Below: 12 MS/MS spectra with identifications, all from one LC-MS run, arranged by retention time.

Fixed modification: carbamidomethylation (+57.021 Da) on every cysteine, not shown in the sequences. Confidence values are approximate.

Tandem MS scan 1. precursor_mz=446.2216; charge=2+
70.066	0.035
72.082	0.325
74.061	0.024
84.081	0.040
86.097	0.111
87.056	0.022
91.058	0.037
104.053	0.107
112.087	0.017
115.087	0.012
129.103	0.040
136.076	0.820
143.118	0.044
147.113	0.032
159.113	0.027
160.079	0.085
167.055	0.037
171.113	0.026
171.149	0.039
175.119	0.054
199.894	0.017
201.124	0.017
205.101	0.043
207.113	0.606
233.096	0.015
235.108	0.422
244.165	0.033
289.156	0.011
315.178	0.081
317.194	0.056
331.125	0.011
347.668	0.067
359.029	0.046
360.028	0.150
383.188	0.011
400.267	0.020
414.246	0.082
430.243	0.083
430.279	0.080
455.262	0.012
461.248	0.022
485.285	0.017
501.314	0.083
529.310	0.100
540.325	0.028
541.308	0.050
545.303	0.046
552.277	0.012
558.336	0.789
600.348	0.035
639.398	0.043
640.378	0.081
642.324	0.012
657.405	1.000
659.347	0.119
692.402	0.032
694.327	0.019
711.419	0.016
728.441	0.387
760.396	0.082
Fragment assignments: 74.06 = imm T, 86.10 = imm L/I, 87.06 = imm N, 104.05 = imm M, 112.09 = imm R-NH3, 175.12 = y1+, 205.10 = a2+, 233.10 = b2+, 317.19 = y3+, 430.28 = y4+, 545.30 = y5+, 642.32 = y6-NH3+, 659.35 = y6+, 760.40 = y7+
Candidate: MTNDIAAR
Match confidence: 90%
Formula: C35H62N12O13S | Calculated mass: 890.4280 Da | Backbone bonds with an ion: 6 of 7 | Precursor neutral mass: 890.429 Da

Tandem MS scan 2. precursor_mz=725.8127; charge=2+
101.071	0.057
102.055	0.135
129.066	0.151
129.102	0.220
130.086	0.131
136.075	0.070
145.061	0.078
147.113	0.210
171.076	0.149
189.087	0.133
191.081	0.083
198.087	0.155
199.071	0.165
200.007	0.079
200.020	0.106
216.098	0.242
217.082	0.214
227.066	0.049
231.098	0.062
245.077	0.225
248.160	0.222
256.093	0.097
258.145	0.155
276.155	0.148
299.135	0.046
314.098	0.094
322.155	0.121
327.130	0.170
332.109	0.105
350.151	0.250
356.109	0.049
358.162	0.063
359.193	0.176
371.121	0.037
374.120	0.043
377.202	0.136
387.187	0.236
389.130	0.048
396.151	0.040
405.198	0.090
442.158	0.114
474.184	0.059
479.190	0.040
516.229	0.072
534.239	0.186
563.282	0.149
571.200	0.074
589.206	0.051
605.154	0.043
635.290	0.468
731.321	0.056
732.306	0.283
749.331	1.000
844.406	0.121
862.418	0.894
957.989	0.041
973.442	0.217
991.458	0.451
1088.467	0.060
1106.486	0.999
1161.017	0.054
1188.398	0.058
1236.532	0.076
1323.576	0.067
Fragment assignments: 101.07 = a2+, 102.06 = imm E, 129.07 = b2+, 129.10 = y1-H2O+, 130.09 = y1-NH3+, 145.06 = internal GS, 147.11 = y1+, 189.09 = internal SE-CO, 198.09 = b3-H2O+, 199.07 = internal SE-H2O, 216.10 = b3+, 217.08 = internal SE, 227.07 = internal ED-H2O, 231.10 = internal TE, 245.08 = internal ED, 258.15 = y2-H2O+, 276.16 = y2+, 314.10 = internal SED-H2O, 327.13 = b4-H2O+, 332.11 = internal SED, 356.11 = internal EDE-H2O, 358.16 = internal DEL, 374.12 = internal EDE, 387.19 = y3-H2O+, 389.13 = internal GSED, 405.20 = y3+, 442.16 = b5-H2O+, 474.18 = internal NTEE, 516.23 = y4-H2O+, 534.24 = y4+, 571.20 = b6-H2O+, 589.21 = b6+, 635.29 = y5+, 731.32 = y6-H2O+, 732.31 = y6-NH3+, 749.33 = y6+, 844.41 = y7-H2O+, 862.42 = y7+, 973.44 = y8-H2O+, 991.46 = y8+, 1088.47 = y9-H2O+, 1106.49 = y9+
Candidate: AGSEDELNTEEEK
Match confidence: 99%
Formula: C57H91N15O29 | Calculated mass: 1449.6107 Da | Backbone bonds with an ion: 11 of 12 | Precursor neutral mass: 1449.611 Da

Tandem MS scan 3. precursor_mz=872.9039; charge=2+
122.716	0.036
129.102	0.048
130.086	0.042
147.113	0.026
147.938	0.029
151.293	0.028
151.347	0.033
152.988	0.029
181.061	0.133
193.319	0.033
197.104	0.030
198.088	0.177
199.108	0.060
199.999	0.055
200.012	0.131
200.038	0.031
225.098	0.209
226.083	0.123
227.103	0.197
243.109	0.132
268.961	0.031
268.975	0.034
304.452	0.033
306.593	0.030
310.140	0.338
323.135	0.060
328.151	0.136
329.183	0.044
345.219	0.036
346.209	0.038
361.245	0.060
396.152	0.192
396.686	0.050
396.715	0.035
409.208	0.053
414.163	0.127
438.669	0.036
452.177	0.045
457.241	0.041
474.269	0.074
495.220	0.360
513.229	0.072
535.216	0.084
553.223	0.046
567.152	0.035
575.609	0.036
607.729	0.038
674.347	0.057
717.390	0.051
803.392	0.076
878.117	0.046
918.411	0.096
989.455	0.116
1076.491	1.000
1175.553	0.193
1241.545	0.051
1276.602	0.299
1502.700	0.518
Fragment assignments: 129.10 = y1-H2O+, 130.09 = y1-NH3+, 147.11 = y1+, 199.11 = internal PE-CO, 225.10 = b2-H2O+, 226.08 = b2-NH3+, 227.10 = internal PE, 243.11 = b2+, 310.14 = internal PET-H2O, 323.14 = b3-NH3+, 328.15 = internal PET, 329.18 = y3-NH3+, 346.21 = y3+, 452.18 = b4-NH3+, 457.24 = y4-NH3+, 474.27 = y4+, 553.22 = b5-NH3+, 674.35 = y6+, 803.39 = y7+, 918.41 = y8+, 989.46 = y9+, 1076.49 = y10+, 1175.55 = y11+, 1276.60 = y12+, 1502.70 = y14+
Candidate: QNPETVSADEAEQQAK
Match confidence: 99%
Formula: C70H113N21O31 | Calculated mass: 1743.7911 Da | Backbone bonds with an ion: 11 of 15 | Precursor neutral mass: 1743.793 Da

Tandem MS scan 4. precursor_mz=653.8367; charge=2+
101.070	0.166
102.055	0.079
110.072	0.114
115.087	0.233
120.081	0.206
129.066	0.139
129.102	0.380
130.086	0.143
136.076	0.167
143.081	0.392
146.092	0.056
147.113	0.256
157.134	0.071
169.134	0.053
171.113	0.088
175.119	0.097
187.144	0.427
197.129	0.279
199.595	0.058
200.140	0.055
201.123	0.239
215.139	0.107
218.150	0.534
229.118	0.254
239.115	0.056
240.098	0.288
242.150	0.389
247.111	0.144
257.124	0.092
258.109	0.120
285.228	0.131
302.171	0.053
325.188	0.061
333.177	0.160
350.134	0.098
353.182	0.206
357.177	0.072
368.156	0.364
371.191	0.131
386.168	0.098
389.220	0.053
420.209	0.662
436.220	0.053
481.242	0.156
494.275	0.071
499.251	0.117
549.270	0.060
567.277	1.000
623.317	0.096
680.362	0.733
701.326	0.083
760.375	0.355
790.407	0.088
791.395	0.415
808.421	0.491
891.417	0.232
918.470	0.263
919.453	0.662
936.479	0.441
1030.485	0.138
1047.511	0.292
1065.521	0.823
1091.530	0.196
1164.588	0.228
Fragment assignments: 101.07 = imm Q, 102.06 = imm E, 115.09 = a2+, 120.08 = imm F, 129.10 = y1-H2O+, 130.09 = y1-NH3+, 143.08 = b2+, 147.11 = y1+, 171.11 = internal AV, 200.14 = y2-H2O+, 201.12 = y2-NH3+, 218.15 = y2+, 229.12 = internal VE, 240.10 = internal EQ-H2O, 242.15 = b3+, 257.12 = internal QQ, 258.11 = internal EQ, 333.18 = y3+, 350.13 = internal FSD, 353.18 = b4-H2O+, 357.18 = internal VEQ, 368.16 = internal EQQ-H2O, 371.19 = b4+, 386.17 = internal EQQ, 389.22 = internal QLF, 420.21 = y4+, 481.24 = b5-H2O+, 499.25 = b5+, 549.27 = y5-H2O+, 567.28 = y5+, 680.36 = y6+, 790.41 = y7-H2O+, 791.40 = y7-NH3+, 808.42 = y7+, 918.47 = y8-H2O+, 919.45 = y8-NH3+, 936.48 = y8+, 1047.51 = y9-H2O+, 1065.52 = y9+, 1164.59 = y10+
Candidate: AAVEQQLFSDAK
Match confidence: 99%
Formula: C57H91N15O20 | Calculated mass: 1305.6565 Da | Backbone bonds with an ion: 10 of 11 | Precursor neutral mass: 1305.659 Da

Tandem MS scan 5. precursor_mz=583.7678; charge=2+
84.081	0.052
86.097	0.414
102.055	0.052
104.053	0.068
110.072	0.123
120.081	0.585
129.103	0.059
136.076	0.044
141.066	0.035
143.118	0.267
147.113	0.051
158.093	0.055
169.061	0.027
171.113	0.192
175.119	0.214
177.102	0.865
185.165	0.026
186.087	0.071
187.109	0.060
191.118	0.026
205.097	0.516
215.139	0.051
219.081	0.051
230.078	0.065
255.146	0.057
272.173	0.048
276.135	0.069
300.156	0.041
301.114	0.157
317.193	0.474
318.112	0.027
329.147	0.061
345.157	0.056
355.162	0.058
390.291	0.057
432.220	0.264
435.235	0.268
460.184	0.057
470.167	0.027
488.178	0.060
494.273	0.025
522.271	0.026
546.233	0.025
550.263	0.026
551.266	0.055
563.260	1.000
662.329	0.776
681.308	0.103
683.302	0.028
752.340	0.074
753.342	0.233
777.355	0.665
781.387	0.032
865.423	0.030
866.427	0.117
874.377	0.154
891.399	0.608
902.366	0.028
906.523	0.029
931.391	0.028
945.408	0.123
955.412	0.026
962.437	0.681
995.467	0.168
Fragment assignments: 104.05 = imm M, 120.08 = imm F, 158.09 = y1-NH3+, 175.12 = y1+, 177.10 = a2+, 186.09 = internal AN, 205.10 = b2+, 230.08 = internal ND, 276.14 = b3+, 301.11 = internal AND, 317.19 = y3+, 318.11 = internal MDA, 329.15 = internal NDV, 432.22 = y4+, 460.18 = internal NDVM, 488.18 = b5-NH3+, 546.23 = y5-NH3+, 563.26 = y5+, 662.33 = y6+, 777.36 = y7+, 874.38 = y8-NH3+, 891.40 = y8+, 945.41 = y9-NH3+, 962.44 = y9+
Candidate: GFANDVMDAAR
Match confidence: 99%
Formula: C48H75N15O17S | Calculated mass: 1165.5186 Da | Backbone bonds with an ion: 8 of 10 | Precursor neutral mass: 1165.521 Da
Probable second peptide in the scan: AVELAMDYPR (2+), giving 171.11 = b2+, 272.17 = y2+, 300.16 = b3+, 435.24 = y3+, 550.26 = y4+, 681.31 = y5+, 752.34 = y6+, 865.42 = y7+

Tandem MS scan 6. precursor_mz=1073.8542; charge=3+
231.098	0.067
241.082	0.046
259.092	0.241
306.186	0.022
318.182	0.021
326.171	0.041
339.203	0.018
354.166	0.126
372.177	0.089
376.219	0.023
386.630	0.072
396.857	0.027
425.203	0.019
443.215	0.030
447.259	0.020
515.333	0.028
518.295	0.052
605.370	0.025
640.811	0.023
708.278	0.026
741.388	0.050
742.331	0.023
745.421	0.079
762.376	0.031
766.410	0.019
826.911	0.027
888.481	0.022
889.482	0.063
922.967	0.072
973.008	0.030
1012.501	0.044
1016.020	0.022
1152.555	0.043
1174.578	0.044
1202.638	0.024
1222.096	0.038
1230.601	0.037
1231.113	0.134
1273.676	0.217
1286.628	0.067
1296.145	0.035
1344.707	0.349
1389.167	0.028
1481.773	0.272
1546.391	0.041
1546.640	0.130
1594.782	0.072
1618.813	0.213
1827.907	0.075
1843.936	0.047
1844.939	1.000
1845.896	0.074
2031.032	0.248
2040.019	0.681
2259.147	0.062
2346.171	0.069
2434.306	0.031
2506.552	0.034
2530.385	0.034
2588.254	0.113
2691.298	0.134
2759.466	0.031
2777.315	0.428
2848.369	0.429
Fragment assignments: 231.10 = a2+, 241.08 = b2-H2O+, 259.09 = b2+, 326.17 = internal VPE, 354.17 = b3-H2O+, 372.18 = b3+, 425.20 = b4-H2O+, 443.22 = b4+, 515.33 = y4+, 741.39 = y13++, 742.33 = b7-H2O+, 745.42 = y6+, 922.97 = y16++, 1016.02 = y18++, 1202.64 = y10+, 1222.10 = y22-NH3++, 1230.60 = y22++, 1273.68 = y11+, 1286.63 = y23-NH3++, 1344.71 = y12+, 1389.17 = y25++, 1481.77 = y13+, 1827.91 = y16-NH3+, 1844.94 = y16+, 2031.03 = y18+, 2259.15 = y20+, 2346.17 = y21+, 2777.32 = y25+, 2848.37 = y26+
Candidate: EEIASTENSLDSVPEHHAAQSLETENLLR
Match confidence: 99%
Formula: C134H215N39O53 | Calculated mass: 3218.5327 Da | Backbone bonds with an ion: 14 of 28 | Precursor neutral mass: 3218.541 Da

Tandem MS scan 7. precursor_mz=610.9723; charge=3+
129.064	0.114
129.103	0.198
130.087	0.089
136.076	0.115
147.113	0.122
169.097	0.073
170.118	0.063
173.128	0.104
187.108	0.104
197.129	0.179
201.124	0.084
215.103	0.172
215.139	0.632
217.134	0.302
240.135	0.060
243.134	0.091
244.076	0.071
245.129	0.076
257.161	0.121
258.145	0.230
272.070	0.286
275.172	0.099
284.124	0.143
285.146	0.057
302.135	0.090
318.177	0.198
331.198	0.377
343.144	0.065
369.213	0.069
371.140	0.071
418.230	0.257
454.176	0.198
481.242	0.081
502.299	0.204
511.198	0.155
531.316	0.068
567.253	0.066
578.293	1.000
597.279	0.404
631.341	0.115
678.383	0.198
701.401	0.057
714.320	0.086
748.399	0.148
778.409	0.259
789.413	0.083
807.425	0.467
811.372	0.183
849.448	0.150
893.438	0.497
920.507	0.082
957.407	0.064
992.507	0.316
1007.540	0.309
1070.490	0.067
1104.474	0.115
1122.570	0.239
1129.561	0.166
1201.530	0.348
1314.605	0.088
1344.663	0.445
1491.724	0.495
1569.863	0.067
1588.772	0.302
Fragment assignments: 129.10 = y1-H2O+, 130.09 = y1-NH3+, 147.11 = y1+, 215.14 = a2+, 243.13 = b2+, 257.16 = y2-H2O+, 258.15 = y2-NH3+, 275.17 = y2+, 502.30 = y5+, 597.28 = internal PFGTGH, 631.34 = y6+, 778.41 = y7+, 893.44 = y8+, 992.51 = y9+, 1129.56 = y10+, 1344.66 = y13+, 1491.72 = y14+, 1588.77 = y15+
Candidate: EIPFGTGHVDFEGGIQK
Match confidence: 99%
Formula: C83H123N21O26 | Calculated mass: 1829.8948 Da | Backbone bonds with an ion: 11 of 16 | Precursor neutral mass: 1829.895 Da

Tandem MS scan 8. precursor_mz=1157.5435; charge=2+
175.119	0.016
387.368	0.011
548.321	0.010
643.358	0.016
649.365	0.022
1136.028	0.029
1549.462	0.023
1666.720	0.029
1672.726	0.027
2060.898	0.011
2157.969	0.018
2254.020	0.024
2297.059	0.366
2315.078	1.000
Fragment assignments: 175.12 = y1+, 548.32 = y4+, 643.36 = b5+, 649.37 = y5+, 2060.90 = y18+, 2157.97 = y19+
Candidate: RPLFEFSGACPGCGETPYIR
Match confidence: 90%
Formula: C102H152N28O30S2 | Calculated mass: 2313.0671 Da | Backbone bonds with an ion: 6 of 19 | Precursor neutral mass: 2313.072 Da

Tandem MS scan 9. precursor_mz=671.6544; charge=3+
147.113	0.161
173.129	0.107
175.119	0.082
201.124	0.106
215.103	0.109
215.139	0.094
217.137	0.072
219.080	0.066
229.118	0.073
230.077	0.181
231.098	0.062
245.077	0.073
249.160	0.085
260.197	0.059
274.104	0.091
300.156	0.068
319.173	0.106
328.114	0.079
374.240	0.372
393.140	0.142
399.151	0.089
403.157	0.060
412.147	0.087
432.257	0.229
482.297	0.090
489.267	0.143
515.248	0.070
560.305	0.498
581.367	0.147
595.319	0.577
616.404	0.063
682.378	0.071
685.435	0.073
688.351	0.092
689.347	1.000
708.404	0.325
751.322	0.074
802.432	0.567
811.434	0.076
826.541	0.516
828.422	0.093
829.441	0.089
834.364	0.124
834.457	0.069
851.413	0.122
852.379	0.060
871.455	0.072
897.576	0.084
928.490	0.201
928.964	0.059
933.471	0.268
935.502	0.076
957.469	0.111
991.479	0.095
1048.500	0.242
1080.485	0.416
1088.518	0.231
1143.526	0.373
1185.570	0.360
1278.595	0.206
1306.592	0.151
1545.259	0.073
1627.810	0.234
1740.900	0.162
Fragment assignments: 147.11 = y1+, 201.12 = internal LD-CO, 215.14 = internal TL, 229.12 = internal LD, 230.08 = b2+, 231.10 = internal TE, 260.20 = y2+, 374.24 = y4+, 393.14 = b3+, 489.27 = y5+, 560.31 = y6+, 689.35 = y7+, 751.32 = b6+, 802.43 = y8+, 834.36 = b7-H2O+, 852.38 = b7+, 933.47 = y9+, 1048.50 = y10+, 1080.49 = b9+, 1306.59 = b11-H2O+
Candidate: NDYKTETLDMLEADGGIK
Match confidence: 99%
Formula: C85H137N21O33S | Calculated mass: 2011.9408 Da | Backbone bonds with an ion: 13 of 17 | Precursor neutral mass: 2011.941 Da
Probable second peptide in the scan: TGDIGRLDEEGYLYLSGR (3+), giving 175.12 = y1+, 274.10 = b3+, 319.17 = y3+, 432.26 = y4+, 595.32 = y5+, 708.40 = y6+, 828.42 = b8+, 928.49 = y8+, 957.47 = b9+, 1143.53 = b11+, 1627.81 = y14+, 1740.90 = y15+

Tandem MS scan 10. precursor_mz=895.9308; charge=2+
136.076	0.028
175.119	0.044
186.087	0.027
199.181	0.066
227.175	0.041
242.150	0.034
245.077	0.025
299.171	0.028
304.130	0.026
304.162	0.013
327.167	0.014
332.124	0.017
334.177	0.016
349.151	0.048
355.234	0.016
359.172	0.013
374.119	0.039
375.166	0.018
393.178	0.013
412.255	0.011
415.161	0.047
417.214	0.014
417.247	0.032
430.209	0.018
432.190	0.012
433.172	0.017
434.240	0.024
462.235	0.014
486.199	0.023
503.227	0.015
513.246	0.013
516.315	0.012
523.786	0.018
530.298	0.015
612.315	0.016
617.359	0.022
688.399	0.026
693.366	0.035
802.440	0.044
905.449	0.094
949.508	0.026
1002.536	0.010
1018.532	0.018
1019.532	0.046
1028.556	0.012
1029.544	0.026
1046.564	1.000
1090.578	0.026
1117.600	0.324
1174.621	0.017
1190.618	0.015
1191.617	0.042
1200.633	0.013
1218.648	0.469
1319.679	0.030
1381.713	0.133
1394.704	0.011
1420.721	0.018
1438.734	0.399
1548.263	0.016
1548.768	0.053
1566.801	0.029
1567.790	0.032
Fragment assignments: 175.12 = y1+, 245.08 = b2+, 374.12 = b3+, 693.37 = y7+, 905.45 = y9+, 1018.53 = y10+, 1190.62 = y12+
Candidate: DEEVQTALPDAFAGATR
Match confidence: 90%
Formula: C76H119N21O29 | Calculated mass: 1789.8483 Da | Backbone bonds with an ion: 7 of 16 | Precursor neutral mass: 1789.847 Da

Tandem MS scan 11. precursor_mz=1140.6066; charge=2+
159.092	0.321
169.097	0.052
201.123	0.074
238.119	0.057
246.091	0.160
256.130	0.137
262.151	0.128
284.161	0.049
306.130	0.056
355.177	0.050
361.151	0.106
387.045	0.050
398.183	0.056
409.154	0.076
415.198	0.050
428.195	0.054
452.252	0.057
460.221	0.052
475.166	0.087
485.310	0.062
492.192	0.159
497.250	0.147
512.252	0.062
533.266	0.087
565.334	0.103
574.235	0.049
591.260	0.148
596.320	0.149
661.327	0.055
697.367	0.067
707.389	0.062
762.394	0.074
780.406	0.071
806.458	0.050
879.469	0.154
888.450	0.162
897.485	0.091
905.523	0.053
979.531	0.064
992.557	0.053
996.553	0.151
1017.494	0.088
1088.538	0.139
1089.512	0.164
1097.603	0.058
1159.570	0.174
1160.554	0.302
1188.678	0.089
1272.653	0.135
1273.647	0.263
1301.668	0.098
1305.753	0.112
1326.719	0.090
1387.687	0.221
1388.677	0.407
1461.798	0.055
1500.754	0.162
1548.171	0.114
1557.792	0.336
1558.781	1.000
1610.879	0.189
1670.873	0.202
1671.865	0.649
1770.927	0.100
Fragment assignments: 159.09 = imm W, 201.12 = a2+, 306.13 = y3+, 415.20 = b3+, 512.25 = b4+, 979.53 = b9+, 1301.67 = y12+, 1610.88 = y15+
Candidate: IDWPASPVIPYHVVTTVVTGE
Match confidence: 90%
Formula: C107H162N24O31 | Calculated mass: 2279.1838 Da | Backbone bonds with an ion: 5 of 20 | Precursor neutral mass: 2279.199 Da

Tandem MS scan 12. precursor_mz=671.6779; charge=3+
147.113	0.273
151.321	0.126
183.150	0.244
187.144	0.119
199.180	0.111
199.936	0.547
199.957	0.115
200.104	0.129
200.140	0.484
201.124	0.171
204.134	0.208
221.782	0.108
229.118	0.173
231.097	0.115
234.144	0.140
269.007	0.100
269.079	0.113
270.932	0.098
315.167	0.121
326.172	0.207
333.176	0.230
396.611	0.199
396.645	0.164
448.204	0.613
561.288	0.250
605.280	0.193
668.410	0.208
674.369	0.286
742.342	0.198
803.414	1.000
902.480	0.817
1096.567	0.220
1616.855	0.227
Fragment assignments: 147.11 = y1+, 200.10 = internal AQ, 201.12 = internal DL-CO, 204.13 = y2+, 229.12 = internal DL, 315.17 = y3-H2O+, 333.18 = y3+, 448.20 = y4+, 561.29 = y5+, 674.37 = y6+, 742.34 = b9+, 803.41 = y7+, 902.48 = y8+
Candidate: GGAGAEDLAQQLVELIDEGK
Match confidence: 90%
Formula: C85H141N23O33 | Calculated mass: 2012.0062 Da | Backbone bonds with an ion: 9 of 19 | Precursor neutral mass: 2012.012 Da

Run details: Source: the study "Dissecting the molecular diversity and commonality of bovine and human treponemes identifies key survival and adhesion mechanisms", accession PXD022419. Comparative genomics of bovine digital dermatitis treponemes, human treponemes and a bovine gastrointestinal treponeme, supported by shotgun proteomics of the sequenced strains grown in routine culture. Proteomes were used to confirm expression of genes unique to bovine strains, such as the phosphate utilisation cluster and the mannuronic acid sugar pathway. The sample: organism: Treponema phagedenis; material: cell pellet. Cleavage enzyme: trypsin. Instrument used: Q Exactive.